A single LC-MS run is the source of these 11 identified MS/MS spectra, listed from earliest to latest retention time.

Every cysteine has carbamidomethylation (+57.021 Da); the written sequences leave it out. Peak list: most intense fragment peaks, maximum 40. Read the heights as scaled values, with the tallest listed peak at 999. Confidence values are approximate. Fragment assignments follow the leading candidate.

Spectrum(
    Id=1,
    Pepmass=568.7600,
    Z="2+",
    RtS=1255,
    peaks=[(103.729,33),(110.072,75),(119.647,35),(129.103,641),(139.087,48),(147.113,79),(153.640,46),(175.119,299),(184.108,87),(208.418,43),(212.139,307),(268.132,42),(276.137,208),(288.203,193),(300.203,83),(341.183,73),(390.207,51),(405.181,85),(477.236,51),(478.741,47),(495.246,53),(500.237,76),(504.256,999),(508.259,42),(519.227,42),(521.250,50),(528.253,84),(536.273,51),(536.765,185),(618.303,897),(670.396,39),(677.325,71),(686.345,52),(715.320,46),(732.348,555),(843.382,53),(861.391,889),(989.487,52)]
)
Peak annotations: y5 618.303, y7 861.391, y6 732.348, b2-CH4SO 212.139, y1 175.119, b2 276.137, precursor-CH4SO²⁺ 536.765, b3 405.181, b3-CH4SO 341.183, y8²⁺ 495.246, y7-H2O 843.382, y8 989.487, y3 390.207, y4 521.250, y6-NH3 715.320, b4 519.227
Sequences that fit:
#1 M(ox)KENPMTNR	90%

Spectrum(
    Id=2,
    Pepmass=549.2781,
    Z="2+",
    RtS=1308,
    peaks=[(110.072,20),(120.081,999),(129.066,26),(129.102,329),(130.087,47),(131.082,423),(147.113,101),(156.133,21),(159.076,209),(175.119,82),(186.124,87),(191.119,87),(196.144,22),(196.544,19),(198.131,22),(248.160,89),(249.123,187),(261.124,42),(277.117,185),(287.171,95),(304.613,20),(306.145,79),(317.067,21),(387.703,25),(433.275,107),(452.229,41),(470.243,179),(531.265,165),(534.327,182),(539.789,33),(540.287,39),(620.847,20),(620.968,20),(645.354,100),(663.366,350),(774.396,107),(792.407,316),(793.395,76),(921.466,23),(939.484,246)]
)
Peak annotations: immonium F 120.081, a2 131.082, y6 663.366, y1-H2O 129.102, y7 792.407, y8 939.484, b2 159.076, internal-FE-CO 249.123, internal-FE 277.117, y5 534.327, y8²⁺ 470.243, y7-H2O 774.396, y4 433.275, y1 147.113, y6-H2O 645.354, internal-TGK 287.171, y2 248.160, internal-GK 186.124, b3 306.145, y1-NH3 130.087, y7-H2O²⁺ 387.703, y8-H2O 921.466
Sequences that fit:
#1 SAFEETGKTK	99%

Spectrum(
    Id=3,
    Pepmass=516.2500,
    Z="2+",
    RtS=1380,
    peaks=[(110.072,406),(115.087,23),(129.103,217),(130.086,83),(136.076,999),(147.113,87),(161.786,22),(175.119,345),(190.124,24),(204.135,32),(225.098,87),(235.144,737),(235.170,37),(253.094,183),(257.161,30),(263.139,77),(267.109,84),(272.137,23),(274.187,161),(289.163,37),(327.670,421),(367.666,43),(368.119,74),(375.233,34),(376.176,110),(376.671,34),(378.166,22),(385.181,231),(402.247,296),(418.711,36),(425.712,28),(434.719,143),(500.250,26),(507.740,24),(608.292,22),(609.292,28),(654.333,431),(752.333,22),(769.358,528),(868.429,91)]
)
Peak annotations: immonium Y 136.076, a2 235.144, y6 769.358, y5 654.333, y5²⁺ 327.670, immonium H 110.072, y1 175.119, y3 402.247, y6²⁺ 385.181, internal-DH 253.094, y7²⁺ 434.719, y6-H2O²⁺ 376.176, y7 868.429, internal-DH-CO 225.098, b2 263.139, internal-DHD 368.119, y2 289.163, y6-NH3²⁺ 376.671, y7-H2O²⁺ 425.712, y4-NH3 500.250, precursor-NH3²⁺ 507.740, y2-NH3 272.137, y6-NH3 752.333, b3 378.166
Sequences that fit:
#1 YVDHDLNR	99%

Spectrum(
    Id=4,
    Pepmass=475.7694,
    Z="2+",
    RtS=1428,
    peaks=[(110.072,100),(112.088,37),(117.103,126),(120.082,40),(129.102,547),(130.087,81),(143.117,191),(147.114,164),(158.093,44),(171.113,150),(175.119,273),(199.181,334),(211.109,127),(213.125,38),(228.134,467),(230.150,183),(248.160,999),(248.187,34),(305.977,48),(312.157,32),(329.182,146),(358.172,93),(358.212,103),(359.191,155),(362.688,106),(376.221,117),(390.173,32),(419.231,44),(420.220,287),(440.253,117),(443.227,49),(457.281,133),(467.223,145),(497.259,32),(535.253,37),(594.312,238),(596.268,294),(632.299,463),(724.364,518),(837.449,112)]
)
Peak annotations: y5 724.364, a2 199.181, y4 596.268, y1 175.119, y3 467.223, y6 837.449, y5²⁺ 362.688, y6²⁺ 419.231, y1-NH3 158.093, immonium R-NH3 112.088
Sequences that fit:
#1 IIKEYER	98%

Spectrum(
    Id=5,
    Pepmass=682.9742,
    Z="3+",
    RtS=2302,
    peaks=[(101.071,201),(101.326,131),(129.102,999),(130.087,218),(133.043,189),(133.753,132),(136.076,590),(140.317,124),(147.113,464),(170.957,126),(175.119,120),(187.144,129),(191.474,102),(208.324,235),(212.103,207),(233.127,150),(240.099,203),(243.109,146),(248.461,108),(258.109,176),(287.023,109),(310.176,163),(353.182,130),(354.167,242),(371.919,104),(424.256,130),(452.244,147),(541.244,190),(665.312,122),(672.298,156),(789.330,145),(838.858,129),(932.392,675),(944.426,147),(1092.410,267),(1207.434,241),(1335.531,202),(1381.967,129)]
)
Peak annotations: y1-H2O 129.102, y7 932.392, immonium Y 136.076, y1 147.113, y8 1092.410, b3-NH3 354.167, y9 1207.434, y1-NH3 130.087, b2-H2O 240.099, y10 1335.531, a1 101.071, y4 541.244, immonium C(cam) 133.043, b2 258.109, y2 310.176, b4-H2O 452.244, internal-NQ 243.109, y12²⁺ 789.330, b3-H2O 353.182, y13²⁺ 838.858
Sequences that fit:
#1 QELVNQKDCPYMCAYK	99%

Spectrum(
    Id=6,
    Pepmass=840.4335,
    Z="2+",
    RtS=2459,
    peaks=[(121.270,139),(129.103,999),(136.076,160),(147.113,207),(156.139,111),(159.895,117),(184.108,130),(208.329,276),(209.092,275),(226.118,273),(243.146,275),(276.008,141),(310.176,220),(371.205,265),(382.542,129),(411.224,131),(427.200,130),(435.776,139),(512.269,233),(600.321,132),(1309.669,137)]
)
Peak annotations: y1-H2O 129.103, b2 243.146, b2-NH3 226.118, b3 371.205, y4 512.269, y2 310.176, y1 147.113, immonium Y 136.076, y11 1309.669, y3 411.224
Sequences that fit:
#1 NKQDLDINNITTYK	90%

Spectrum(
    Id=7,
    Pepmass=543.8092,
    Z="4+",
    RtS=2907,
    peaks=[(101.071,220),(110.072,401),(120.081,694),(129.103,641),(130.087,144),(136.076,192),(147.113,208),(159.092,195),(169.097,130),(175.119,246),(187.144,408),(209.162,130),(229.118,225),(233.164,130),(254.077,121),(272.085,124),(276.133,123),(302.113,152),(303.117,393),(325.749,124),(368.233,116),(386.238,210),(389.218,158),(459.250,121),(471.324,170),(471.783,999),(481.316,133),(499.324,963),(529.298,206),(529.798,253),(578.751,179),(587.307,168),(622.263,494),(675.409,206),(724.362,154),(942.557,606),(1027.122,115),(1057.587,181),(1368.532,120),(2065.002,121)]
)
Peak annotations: y9²⁺ 471.783, b5 499.324, y1-H2O 129.103, y9 942.557, y10²⁺+i 529.798, b4 386.238, y1 147.113, y10²⁺ 529.298, y6 675.409, y10 1057.587, y1-NH3 130.087, b5-H2O 481.316, b2-NH3 169.097, b4-H2O 368.233
Sequences that fit:
#1 KGSLLIDSSTIDPAVSKELAK	90%

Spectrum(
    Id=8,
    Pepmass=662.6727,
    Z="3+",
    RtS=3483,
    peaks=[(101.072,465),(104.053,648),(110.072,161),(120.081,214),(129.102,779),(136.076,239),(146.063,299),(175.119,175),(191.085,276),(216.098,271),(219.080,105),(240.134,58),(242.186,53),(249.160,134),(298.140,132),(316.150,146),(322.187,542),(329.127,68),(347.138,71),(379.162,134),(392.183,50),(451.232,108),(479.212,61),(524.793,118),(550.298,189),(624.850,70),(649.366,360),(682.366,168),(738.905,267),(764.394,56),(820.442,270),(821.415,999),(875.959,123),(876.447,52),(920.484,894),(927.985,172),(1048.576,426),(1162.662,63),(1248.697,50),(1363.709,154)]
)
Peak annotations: y7 821.415, y8 920.484, immonium M 104.053, y2 322.187, immonium Q 101.072, y9 1048.576, y5 649.366, a2 191.085, internal-SQ 216.098, y14²⁺ 820.442, y13²⁺ 738.905, immonium Y 136.076, immonium F 120.081, y4 550.298, y1 175.119, y16²⁺ 927.985, y12²⁺ 682.366, y12 1363.709, internal-LDS 316.150, internal-SQY 379.162, internal-LDS-H2O 298.140, y15-NH3²⁺ 875.959, y9²⁺ 524.793, y3 451.232, b2 219.080, b3 347.138, y11²⁺ 624.850, b3-H2O 329.127, internal-YLDS 479.212, y6 764.394, internal-LK 242.186, internal-YLD 392.183, y11 1248.697
Sequences that fit:
#1 MSQYLDSLKVGDVVEFR	99%

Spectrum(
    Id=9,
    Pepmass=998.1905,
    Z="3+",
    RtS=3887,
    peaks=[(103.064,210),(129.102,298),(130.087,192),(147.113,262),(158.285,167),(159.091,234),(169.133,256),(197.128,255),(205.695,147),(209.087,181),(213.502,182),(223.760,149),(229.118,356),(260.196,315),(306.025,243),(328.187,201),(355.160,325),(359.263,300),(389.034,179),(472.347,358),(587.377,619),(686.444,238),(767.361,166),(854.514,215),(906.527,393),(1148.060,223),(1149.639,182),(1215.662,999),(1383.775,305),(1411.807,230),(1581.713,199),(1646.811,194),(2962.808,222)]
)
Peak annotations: b11 1215.662, y5 587.377, y8 906.527, y4 472.347, b2 229.118, b4-H2O 355.160, y2 260.196, y3 359.263, y1-H2O 129.102, y1 147.113, internal-PV-CO 169.133, internal-PV 197.128, y6 686.444, b13 1411.807, y20²⁺ 1148.060, b8 854.514, internal-VDL 328.187, y1-NH3 130.087
Sequences that fit:
#1 IDGSLVIRPYTPVTSDEDQGYVDLVIK	90%

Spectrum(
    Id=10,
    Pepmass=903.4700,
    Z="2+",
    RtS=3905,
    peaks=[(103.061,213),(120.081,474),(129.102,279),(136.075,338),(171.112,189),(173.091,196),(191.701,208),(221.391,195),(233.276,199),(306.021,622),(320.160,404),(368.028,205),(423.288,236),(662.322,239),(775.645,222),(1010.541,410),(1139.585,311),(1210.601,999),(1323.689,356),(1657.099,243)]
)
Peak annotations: y10 1210.601, immonium F 120.081, y8 1010.541, b3 320.160, y11 1323.689, immonium Y 136.075, y9 1139.585, y1-H2O 129.102, b2 173.091
Sequences that fit:
#1 TAFYLAEFFVNEARK	90%

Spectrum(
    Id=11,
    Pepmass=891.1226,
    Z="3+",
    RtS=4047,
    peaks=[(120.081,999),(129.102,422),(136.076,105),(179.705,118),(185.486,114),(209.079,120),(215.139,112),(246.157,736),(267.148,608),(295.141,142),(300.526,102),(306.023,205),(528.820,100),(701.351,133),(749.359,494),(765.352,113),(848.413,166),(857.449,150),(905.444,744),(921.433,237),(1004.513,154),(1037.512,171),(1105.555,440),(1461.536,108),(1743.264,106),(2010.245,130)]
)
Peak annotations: immonium F 120.081, y9 905.444, y2 246.157, a2 267.148, y7 749.359, y11 1105.555, b8-NH3 921.433, b9 1037.512, y8 848.413, y10 1004.513, b2 295.141, internal-LT 215.139
Sequences that fit:
#1 FFDGELTKVPTM(ox)ALTVGVGTVMDAR	90%

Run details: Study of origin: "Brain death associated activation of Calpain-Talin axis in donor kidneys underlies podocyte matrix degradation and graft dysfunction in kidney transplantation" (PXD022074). The sample analysed here came from Homo sapiens. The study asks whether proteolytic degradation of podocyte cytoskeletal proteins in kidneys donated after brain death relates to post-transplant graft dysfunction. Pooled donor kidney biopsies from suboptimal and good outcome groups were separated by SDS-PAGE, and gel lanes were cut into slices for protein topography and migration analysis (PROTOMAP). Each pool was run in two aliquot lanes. The sample: run type: fraction series; material: kidney cortex biopsy, pooled; fraction: gel slice 17. Protease used: trypsin. Which instrument? Q Exactive HF.